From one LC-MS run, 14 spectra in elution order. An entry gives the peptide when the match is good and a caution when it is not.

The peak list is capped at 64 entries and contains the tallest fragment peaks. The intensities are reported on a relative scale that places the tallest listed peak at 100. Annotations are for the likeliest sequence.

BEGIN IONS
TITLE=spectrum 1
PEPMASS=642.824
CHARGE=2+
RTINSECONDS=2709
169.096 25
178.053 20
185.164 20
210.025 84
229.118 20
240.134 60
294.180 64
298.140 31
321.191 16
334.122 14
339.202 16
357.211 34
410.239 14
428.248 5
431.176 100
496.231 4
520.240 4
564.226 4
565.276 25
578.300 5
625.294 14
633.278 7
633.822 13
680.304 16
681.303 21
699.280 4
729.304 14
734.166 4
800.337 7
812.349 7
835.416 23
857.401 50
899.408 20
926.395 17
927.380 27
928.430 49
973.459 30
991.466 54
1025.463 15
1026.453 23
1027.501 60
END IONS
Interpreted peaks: 294.180 -> y2 | 857.401 -> y7 | 928.430 -> y8 | 1027.501 -> y9 | 578.300 -> y10++ | 357.211 -> b3 | 428.248 -> b4 | 991.466 -> b9 | 496.231 -> b9++ | 240.134 -> b2-H2O | 339.202 -> b3-H2O | 410.239 -> b4-H2O | 973.459 -> b9-H2O | 633.822 -> prec-H2O++ | 169.096 -> int AP | 564.226 -> int PLSE(na)D
Candidates:
1. EKVAPLSEDFK plus a sodium ion in place of a proton (+21.982 Da), site not determined, high

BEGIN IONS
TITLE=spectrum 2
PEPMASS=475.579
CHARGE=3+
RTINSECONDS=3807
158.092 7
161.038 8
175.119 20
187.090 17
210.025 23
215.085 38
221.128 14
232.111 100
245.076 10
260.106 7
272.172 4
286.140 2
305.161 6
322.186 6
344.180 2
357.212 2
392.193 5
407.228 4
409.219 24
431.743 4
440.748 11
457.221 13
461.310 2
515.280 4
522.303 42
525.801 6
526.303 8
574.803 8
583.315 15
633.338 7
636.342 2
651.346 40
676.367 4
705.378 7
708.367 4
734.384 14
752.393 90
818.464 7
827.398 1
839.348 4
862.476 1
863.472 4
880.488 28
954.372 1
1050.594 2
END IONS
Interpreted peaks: 175.119 -> y1 | 322.186 -> y2 | 409.219 -> y3 | 522.303 -> y4 | 651.346 -> y5 | 752.393 -> y6 | 880.488 -> y7 | 440.748 -> y7++ | 1050.594 -> y9 | 525.801 -> y9++ | 583.315 -> y10++ | 260.106 -> b2 | 158.092 -> y1-NH3 | 305.161 -> y2-NH3 | 392.193 -> y3-NH3 | 633.338 -> y5-H2O | 734.384 -> y6-H2O | 862.476 -> y7-H2O | 431.743 -> y7-H2O++ | 574.803 -> y10-NH3++ | 232.111 -> a2 | 286.140 -> int N(deam)GL | 344.180 -> int TEL
Candidates:
1. C(cam)VN(deam)GLKTELSFR, high

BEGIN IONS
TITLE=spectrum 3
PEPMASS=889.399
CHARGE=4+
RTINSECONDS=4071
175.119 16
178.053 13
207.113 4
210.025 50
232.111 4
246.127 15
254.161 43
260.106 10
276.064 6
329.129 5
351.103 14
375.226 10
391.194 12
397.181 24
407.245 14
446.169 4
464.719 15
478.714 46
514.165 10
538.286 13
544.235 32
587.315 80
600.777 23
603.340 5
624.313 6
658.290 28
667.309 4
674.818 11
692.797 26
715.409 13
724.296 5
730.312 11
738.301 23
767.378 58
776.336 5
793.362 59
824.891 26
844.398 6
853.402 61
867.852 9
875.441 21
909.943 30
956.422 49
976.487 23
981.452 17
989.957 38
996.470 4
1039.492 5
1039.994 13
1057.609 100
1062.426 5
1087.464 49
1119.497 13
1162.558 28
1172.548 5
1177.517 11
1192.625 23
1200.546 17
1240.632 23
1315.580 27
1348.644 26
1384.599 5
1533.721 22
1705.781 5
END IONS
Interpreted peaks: 175.119 -> y1 | 391.194 -> y3 | 587.315 -> y5 | 715.409 -> y6 | 875.441 -> y7 | 976.487 -> y8 | 1162.558 -> y9 | 674.818 -> y11++ | 767.378 -> y13++ | 824.891 -> y14++ | 1705.781 -> y15 | 853.402 -> y15++ | 909.943 -> y16++ | 989.957 -> y17++ | 1039.492 -> y18++ | 254.161 -> b2 | 793.362 -> b7 | 397.181 -> b7++ | 956.422 -> b8 | 478.714 -> b8++ | 1087.464 -> b9 | 544.235 -> b9++ | 1200.546 -> b10 | 600.777 -> b10++ | 1315.580 -> b11 | 658.290 -> b11++ | 738.301 -> b12++ | 867.852 -> b14++ | 844.398 -> y15-H2O++ | 981.452 -> y17-NH3++ | 776.336 -> b7-NH3 | 1172.548 -> a10 | 232.111 -> int C(cam)V-CO | 260.106 -> int C(cam)V | 276.064 -> int DC(cam) | 446.169 -> int C(cam)LGN(deam) | 1039.994 -> y18++ 13C
Candidates:
1. RPHETGDYMLDC(cam)VC(cam)LGN(deam)GKGEWTC(cam)KPVSER isolated at M+2, high

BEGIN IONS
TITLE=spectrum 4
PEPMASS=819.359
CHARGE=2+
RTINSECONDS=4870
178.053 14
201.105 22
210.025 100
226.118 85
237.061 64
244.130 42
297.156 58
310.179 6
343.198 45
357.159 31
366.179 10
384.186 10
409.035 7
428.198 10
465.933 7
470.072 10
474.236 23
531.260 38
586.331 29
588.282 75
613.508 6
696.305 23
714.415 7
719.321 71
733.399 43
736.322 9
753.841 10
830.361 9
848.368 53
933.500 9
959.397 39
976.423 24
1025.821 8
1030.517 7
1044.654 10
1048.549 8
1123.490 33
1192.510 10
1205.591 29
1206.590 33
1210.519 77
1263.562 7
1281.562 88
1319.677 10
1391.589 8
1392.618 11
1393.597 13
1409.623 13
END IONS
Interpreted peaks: 244.130 -> y2 | 343.198 -> y3 | 474.236 -> y4 | 531.260 -> y5 | 588.282 -> y6 | 719.321 -> y7 | 848.368 -> y8 | 976.423 -> y9 | 1123.490 -> y10 | 1210.519 -> y11 | 1281.562 -> y12 | 1409.623 -> y13 | 753.841 -> y14++ | 357.159 -> b3 | 428.198 -> b4 | 226.118 -> y2-H2O | 830.361 -> y8-H2O | 959.397 -> y9-NH3 | 1192.510 -> y11-H2O | 1263.562 -> y12-H2O | 696.305 -> y13-H2O++ | 201.105 -> a2 | 297.156 -> int PQA | 384.186 -> int PQAS
Candidates:
1. MPQASFQEMGGMVD(-h2o)K, high

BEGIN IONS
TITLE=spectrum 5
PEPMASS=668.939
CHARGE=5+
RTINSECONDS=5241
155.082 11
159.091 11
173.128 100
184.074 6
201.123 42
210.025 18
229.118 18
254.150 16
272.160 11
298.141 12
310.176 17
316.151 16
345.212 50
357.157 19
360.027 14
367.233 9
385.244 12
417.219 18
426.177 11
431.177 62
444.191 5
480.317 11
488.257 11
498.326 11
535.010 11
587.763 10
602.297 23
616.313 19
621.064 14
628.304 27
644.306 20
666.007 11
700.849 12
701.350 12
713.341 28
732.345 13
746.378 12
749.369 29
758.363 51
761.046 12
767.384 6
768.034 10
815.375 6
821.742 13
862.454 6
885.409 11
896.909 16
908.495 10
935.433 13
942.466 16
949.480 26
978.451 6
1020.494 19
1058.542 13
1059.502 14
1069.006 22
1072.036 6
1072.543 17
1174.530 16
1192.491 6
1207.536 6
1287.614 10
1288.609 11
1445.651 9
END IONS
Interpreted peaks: 345.212 -> y3 | 1445.651 -> y12 | 935.433 -> y16++ | 1020.494 -> y18++ | 1069.006 -> y19++ | 272.160 -> b3 | 385.244 -> b4 | 498.326 -> b5 | 1192.491 -> y10-NH3 | 254.150 -> b3-H2O | 367.233 -> b4-H2O | 480.317 -> b5-H2O
Candidates:
1. IGTLLPMQSVYPGITSHVHVQMC(cam)DKSDPTK isolated at M+1, high

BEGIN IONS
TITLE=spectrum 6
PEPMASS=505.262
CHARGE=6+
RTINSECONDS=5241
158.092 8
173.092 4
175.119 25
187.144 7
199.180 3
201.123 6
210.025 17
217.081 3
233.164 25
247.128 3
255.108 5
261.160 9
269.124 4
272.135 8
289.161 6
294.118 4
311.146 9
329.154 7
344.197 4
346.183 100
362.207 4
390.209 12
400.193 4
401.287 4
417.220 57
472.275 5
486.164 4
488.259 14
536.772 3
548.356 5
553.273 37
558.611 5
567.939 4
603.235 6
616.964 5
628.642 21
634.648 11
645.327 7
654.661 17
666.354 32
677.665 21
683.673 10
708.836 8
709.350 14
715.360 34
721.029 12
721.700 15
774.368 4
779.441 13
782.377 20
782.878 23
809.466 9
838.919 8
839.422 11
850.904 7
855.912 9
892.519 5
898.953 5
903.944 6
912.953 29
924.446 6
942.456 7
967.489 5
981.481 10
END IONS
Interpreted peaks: 175.119 -> y1 | 289.161 -> y2 | 346.183 -> y3 | 417.220 -> y4 | 488.259 -> y5 | 261.160 -> b2 | 362.207 -> b3 | 782.377 -> b13++ | 158.092 -> y1-NH3 | 272.135 -> y2-NH3 | 329.154 -> y3-NH3 | 400.193 -> y4-NH3 | 344.197 -> b3-H2O | 233.164 -> a2 | 782.878 -> b13++ 13C
Candidates:
1. IFTLNHSMRPHNDVFH(ox)ISIFNAAGNR isolated at M+2, low
2. IFTLNHSM(ox)RPHNDVFHISIFNAAGNR isolated at M+2, very low
The doubt is over which residue is modified.

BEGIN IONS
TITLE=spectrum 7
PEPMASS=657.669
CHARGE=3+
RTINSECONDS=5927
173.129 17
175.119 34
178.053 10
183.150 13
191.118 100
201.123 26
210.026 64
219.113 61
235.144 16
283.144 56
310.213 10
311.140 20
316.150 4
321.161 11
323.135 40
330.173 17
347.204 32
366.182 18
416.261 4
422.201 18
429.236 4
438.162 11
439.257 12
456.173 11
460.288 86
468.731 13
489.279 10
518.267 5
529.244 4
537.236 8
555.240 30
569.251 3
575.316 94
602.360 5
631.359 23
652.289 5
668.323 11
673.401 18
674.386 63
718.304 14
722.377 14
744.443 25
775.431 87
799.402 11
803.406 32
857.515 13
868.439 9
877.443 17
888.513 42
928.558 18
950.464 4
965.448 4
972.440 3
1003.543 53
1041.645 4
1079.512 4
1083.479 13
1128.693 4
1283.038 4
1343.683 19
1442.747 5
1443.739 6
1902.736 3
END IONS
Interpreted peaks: 175.119 -> y1 | 347.204 -> y3 | 460.288 -> y4 | 575.316 -> y5 | 674.386 -> y6 | 775.431 -> y7 | 888.513 -> y8 | 1003.543 -> y9 | 1343.683 -> y12 | 1442.747 -> y13 | 803.406 -> y14++ | 219.113 -> b2 | 366.182 -> b3 | 529.244 -> b4 | 1083.479 -> b9 | 868.439 -> y15-NH3++ | 191.118 -> a2 | 173.129 -> int TV-CO | 201.123 -> int TV | 283.144 -> int FY-CO | 311.140 -> int FY | 316.150 -> int TVD | 429.236 -> int DLTV | 456.173 -> int D(-h2o)DKD | 1443.739 -> y13 13C
Candidates:
1. AFFYVD(-h2o)DKDLTVDITAR, low
2. AFFYVDD(-h2o)KDLTVDITAR, low
The doubt is over which residue is modified.

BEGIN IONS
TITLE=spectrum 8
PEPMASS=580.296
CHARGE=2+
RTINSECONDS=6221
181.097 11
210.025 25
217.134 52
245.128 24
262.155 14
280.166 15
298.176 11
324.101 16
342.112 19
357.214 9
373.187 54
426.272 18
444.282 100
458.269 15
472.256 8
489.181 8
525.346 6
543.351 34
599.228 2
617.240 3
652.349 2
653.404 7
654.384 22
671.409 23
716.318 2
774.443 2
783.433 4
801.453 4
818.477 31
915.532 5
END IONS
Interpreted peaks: 444.282 -> y4 | 543.351 -> y5 | 671.409 -> y6 | 818.477 -> y7 | 915.532 -> y8 | 458.269 -> y8++ | 342.112 -> b3 | 489.181 -> b4 | 617.240 -> b5 | 426.272 -> y4-H2O | 653.404 -> y6-H2O | 654.384 -> y6-NH3 | 801.453 -> y7-NH3 | 324.101 -> b3-H2O | 599.228 -> b5-H2O | 217.134 -> int PF-CO | 245.128 -> int PF | 280.166 -> int VPT-H2O | 298.176 -> int VPT | 373.187 -> int PFQ | 472.256 -> int PFQV
Candidates:
1. C(pyrocam)TPFQVPTVK, moderate

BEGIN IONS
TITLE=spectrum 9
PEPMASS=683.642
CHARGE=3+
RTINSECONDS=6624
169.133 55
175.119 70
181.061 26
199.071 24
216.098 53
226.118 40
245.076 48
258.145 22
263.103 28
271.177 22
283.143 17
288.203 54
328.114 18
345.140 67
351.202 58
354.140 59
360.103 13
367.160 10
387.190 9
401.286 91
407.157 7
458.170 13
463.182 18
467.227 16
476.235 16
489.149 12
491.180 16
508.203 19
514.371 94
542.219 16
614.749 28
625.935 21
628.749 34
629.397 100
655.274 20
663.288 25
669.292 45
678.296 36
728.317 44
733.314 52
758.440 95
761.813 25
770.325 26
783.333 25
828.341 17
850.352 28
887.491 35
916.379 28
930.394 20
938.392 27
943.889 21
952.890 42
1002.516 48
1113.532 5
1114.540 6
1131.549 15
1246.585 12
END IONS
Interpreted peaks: 175.119 -> y1 | 288.203 -> y2 | 401.286 -> y3 | 514.371 -> y4 | 629.397 -> y5 | 758.440 -> y6 | 887.491 -> y7 | 1002.516 -> y8 | 1131.549 -> y9 | 1246.585 -> y10 | 216.098 -> b2 | 345.140 -> b3 | 508.203 -> b4 | 655.274 -> b5 | 271.177 -> y2-NH3 | 1113.532 -> y9-H2O | 199.071 -> b2-NH3 | 328.114 -> b3-NH3 | 491.180 -> b4-NH3 | 245.076 -> int DE | 263.103 -> int FD | 360.103 -> int DED | 407.157 -> int NEY | 489.149 -> int DEDE | 1114.540 -> y9-H2O 13C
Candidates:
1. TNEYFFDEDEEDIIIR isolated at M+1, very high

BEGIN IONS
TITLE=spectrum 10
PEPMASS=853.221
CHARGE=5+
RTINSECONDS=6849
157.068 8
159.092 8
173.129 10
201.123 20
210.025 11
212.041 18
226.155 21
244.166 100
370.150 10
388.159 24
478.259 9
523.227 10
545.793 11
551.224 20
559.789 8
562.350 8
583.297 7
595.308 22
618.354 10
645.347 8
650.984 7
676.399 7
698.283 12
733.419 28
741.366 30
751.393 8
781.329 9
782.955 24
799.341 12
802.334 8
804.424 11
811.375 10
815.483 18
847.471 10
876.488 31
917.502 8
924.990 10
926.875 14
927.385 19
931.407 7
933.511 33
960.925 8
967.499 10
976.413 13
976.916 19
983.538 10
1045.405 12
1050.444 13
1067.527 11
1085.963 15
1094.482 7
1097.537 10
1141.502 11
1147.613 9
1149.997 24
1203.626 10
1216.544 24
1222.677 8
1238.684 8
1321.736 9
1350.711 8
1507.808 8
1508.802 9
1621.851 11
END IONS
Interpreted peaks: 244.166 -> y2 | 562.350 -> y10++ | 676.399 -> y12++ | 733.419 -> y13++ | 782.955 -> y14++ | 847.471 -> y15++ | 388.159 -> b3 | 551.224 -> b4 | 698.283 -> b5 | 799.341 -> b6 | 1045.405 -> b8 | 927.385 -> b15++ | 976.916 -> b16++ | 1050.444 -> b17++ | 1085.963 -> b18++ | 1149.997 -> b19++ | 226.155 -> y2-H2O | 1321.736 -> y24-NH3++ | 370.150 -> b3-H2O | 781.329 -> b6-H2O | 523.227 -> a4 | 173.129 -> int IS-CO | 201.123 -> int IS
Candidates:
1. YSHYFTMDN(deam)GEQEIHVFAQVNGEVNLDALREPISIPK, low
2. YSHYFTMDNGEQEIHVFAQVNGEVNLDALREPISIPK isolated at M+1, very low
3. YSHYFTMDNGEQEIHVFAQVN(deam)GEVNLDALREPISIPK, very low
The 1 Da shift has two readings: isotope or deamidation.

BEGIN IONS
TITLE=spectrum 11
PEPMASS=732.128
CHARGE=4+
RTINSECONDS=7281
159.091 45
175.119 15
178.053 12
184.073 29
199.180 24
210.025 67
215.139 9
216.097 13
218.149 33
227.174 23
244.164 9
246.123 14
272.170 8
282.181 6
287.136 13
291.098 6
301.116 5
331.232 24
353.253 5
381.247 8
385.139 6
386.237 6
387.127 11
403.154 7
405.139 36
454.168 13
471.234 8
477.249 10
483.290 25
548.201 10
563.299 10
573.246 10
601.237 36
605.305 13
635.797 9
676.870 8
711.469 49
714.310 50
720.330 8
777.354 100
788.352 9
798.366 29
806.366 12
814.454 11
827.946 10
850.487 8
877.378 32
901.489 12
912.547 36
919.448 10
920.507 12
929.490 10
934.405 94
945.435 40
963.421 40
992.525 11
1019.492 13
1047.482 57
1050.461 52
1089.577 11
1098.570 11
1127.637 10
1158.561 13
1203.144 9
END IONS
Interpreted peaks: 218.149 -> y2 | 331.232 -> y3 | 711.469 -> y7 | 912.547 -> y10 | 1127.637 -> y12 | 806.366 -> b7 | 919.448 -> b8 | 788.352 -> b7-H2O
Candidates:
1. FSETQNVILIETDGYSNTGGSPLAVLAK isolated at M+1, high

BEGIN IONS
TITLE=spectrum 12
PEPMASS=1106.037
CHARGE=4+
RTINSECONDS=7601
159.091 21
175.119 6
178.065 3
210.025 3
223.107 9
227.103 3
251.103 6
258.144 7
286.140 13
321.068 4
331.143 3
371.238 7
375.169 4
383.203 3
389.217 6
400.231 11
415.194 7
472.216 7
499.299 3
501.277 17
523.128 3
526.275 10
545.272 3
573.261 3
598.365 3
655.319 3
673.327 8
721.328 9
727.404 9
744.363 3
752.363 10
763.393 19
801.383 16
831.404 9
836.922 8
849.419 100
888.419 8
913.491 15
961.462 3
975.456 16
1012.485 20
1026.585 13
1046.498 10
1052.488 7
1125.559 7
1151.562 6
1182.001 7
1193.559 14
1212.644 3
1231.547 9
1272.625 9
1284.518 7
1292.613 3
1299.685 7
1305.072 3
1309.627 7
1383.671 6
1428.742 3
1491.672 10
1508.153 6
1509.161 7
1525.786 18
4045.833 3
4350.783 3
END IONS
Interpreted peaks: 389.217 -> y3 | 526.275 -> y4 | 655.319 -> y5 | 752.363 -> y6 | 849.419 -> y7 | 1012.485 -> y8 | 1125.559 -> y9 | 1272.625 -> y10 | 744.363 -> y18+++ | 286.140 -> b3 | 472.216 -> b4 | 573.261 -> b5 | 831.404 -> y7-H2O | 1383.671 -> y11-NH3 | 258.144 -> a3 | 545.272 -> a5 | 375.169 -> int ITC(cam) | 159.091 -> imm. W
Candidates:
1. DGIWTGLITC(cam)LKPC(cam)TVDEQLM(ox)NTQNIQFLYPPEHQNK isolated at M+3, low
2. DGIWTGLITC(cam)LKPC(cam)TVDEQLM(ox)N(deam)TQNIQFLYPPEHQNK isolated at M+2, very low
3. DGIWTGLITC(cam)LKPC(cam)TVDEQLM(ox)NTQN(deam)IQFLYPPEHQNK isolated at M+2, very low
4. DGIWTGLITC(cam)LKPC(cam)TVDEQ(deam)LM(ox)NTQNIQFLYPPEHQNK isolated at M+2, very low
The 1 Da shift has two readings: isotope or deamidation.

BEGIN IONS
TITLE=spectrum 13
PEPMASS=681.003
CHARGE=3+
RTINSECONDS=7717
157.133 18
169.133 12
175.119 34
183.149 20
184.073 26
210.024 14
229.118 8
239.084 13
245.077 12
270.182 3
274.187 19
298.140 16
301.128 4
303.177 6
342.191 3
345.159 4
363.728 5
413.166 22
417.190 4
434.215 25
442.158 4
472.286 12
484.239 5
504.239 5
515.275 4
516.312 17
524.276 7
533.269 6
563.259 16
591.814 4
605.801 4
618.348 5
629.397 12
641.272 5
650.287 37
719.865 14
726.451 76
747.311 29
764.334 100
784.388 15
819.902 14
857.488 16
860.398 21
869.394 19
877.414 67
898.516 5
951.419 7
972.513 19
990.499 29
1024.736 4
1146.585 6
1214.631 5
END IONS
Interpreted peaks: 175.119 -> y1 | 303.177 -> y2 | 434.215 -> y3 | 563.259 -> y4 | 650.287 -> y5 | 764.334 -> y6 | 877.414 -> y7 | 990.499 -> y8 | 1146.585 -> y10 | 504.239 -> b4 | 951.419 -> b8 | 417.190 -> y3-NH3 | 747.311 -> y6-NH3 | 860.398 -> y7-NH3 | 229.118 -> int DL | 270.182 -> int GVI
Candidates:
1. FDLQNEFGVILNSEMQR isolated at M+1, very high

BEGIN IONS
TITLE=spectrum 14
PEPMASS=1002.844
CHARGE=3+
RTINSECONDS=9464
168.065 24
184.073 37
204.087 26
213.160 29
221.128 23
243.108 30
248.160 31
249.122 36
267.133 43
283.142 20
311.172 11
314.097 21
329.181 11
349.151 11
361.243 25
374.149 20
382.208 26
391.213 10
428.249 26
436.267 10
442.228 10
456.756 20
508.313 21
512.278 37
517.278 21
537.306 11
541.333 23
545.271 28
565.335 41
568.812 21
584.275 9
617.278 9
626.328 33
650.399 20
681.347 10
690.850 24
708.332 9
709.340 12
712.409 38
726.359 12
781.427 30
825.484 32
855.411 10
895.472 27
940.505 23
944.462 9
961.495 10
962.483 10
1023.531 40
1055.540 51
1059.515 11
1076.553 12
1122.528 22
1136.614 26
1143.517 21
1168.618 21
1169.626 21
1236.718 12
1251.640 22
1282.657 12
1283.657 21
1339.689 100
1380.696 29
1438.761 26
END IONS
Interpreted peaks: 248.160 -> y2 | 361.243 -> y3 | 508.313 -> y4 | 565.335 -> y5 | 712.409 -> y6 | 825.484 -> y7 | 940.505 -> y8 | 1055.540 -> y9 | 1168.618 -> y10 | 436.267 -> b4 | 537.306 -> b5 | 650.399 -> b6 | 781.427 -> b7 | 895.472 -> b8 | 1023.531 -> b9 | 512.278 -> b9++ | 1136.614 -> b10 | 568.812 -> b10++ | 1251.640 -> b11 | 626.328 -> b11++ | 681.347 -> y12-NH3++ | 374.149 -> int MNQ | 1169.626 -> y10 13C
Candidates:
1. KHGITIMNQIDDC(cam)VGH(ox)LDDLFGFLTK isolated at M+3, high

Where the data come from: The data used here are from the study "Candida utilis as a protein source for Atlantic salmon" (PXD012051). The sample comes from Salmo salar. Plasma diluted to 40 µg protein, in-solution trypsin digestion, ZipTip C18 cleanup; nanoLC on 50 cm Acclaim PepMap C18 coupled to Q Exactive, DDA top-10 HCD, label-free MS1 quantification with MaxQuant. Digestion enzyme: trypsin. Analysis was carried out on Q Exactive.